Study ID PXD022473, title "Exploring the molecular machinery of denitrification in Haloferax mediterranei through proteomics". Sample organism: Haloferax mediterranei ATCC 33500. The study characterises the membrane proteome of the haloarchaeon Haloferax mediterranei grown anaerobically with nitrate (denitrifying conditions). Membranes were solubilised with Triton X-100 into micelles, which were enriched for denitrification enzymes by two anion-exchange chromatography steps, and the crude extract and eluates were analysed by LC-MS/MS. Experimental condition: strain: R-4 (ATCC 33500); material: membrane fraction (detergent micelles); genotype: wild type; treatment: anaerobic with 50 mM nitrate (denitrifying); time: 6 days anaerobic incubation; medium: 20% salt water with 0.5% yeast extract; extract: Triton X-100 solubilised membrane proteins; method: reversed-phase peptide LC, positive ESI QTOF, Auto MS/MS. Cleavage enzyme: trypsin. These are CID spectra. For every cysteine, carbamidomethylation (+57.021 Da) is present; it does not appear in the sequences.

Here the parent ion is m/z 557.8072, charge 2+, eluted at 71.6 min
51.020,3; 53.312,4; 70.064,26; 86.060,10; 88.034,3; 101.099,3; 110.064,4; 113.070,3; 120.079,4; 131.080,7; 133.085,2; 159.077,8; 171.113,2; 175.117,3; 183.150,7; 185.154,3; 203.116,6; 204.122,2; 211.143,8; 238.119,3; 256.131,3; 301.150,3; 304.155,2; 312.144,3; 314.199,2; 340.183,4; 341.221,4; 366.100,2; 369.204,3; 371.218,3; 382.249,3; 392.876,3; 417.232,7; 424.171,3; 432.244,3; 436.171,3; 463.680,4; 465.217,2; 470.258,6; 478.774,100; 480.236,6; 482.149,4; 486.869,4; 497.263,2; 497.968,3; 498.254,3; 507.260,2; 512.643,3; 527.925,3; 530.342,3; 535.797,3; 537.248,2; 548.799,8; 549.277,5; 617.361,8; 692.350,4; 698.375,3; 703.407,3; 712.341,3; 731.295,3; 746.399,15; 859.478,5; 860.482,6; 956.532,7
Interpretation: GTPIESLLER, 99%
Mods: none
Formula: C48H83N13O17
Calculated mass: 1113.6030 Da
Share of listed intensity explained: 60%
Backbone bonds with an ion: 6 of 9
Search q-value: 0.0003
Protein match: Dihydroorotate dehydrogenase (quinone) (pyrD, I3R8P0)
Location: 38-47
Protein's organism: Haloferax mediterranei
Assigned peaks: y1 at 175.12, y5 at 617.36, y6 at 746.40, y7 at 859.48, y8 at 956.53, y8^2 at 478.77, b2 at 159.08, b3 at 256.13, b5 at 498.25, b7 at 698.38, y8-17^2 at 470.26, b3-18 at 238.12, b5-18 at 480.24, a2 at 131.08, parent-18^2 at 548.80, PI-28 internal at 183.15, PI internal at 211.14, PIE internal at 340.18, Imm-P at 70.06